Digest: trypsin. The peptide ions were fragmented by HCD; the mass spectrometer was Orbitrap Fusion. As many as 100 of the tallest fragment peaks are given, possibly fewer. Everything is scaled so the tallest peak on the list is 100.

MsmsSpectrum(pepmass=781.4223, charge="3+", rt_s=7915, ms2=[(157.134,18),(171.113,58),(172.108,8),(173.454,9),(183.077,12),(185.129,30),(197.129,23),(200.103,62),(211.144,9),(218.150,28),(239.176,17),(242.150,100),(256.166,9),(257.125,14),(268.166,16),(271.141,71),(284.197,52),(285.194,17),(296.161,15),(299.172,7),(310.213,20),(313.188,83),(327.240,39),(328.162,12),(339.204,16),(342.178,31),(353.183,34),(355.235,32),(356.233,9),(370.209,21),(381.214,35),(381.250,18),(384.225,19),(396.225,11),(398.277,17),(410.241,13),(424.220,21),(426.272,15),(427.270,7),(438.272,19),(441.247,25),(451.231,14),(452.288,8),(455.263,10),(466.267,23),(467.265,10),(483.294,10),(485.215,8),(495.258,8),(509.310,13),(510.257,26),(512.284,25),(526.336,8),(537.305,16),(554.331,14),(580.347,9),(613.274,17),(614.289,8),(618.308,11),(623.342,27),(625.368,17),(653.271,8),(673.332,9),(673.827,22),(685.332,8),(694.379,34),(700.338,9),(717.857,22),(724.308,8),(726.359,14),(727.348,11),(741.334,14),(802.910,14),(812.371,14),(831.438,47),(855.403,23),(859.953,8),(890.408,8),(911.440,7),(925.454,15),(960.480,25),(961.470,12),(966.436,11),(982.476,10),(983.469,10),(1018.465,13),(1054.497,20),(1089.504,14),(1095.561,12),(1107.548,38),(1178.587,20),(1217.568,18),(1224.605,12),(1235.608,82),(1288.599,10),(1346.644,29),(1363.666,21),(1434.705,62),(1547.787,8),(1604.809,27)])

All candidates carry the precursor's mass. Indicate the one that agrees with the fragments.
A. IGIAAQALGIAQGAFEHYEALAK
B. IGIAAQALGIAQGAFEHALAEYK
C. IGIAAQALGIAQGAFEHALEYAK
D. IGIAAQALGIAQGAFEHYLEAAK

Choice C (IGIAAQALGIAQGAFEHALEYAK).

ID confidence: 99%
Assigned peaks:
218.150	y2
381.214	y3
510.257	y4
623.342	y5
694.379	y6
831.438	y7
960.480	y8
1107.548	y9
1178.587	y10
1235.608	y11
618.308	y11^2
1363.666	y12
1434.705	y13
717.857	y13^2
1547.787	y14
1604.809	y15
802.910	y15^2
171.113	b2
284.197	b3
355.235	b4
426.272	b5
554.331	b6
625.368	b7
1346.644	y12-17
673.332	y12-18^2
673.827	y12-17^2
537.305	b6-17
327.240	a4
398.277	a5
526.336	a6
242.150	internal GIA
256.166	internal IAA
257.125	internal AQG
271.141	internal AAQ
313.188	internal QAL
328.162	internal AQGA
342.178	internal AAQA
370.209	internal QALG
384.225	internal IAAQ
451.231	internal EHAL
485.215	internal AFEH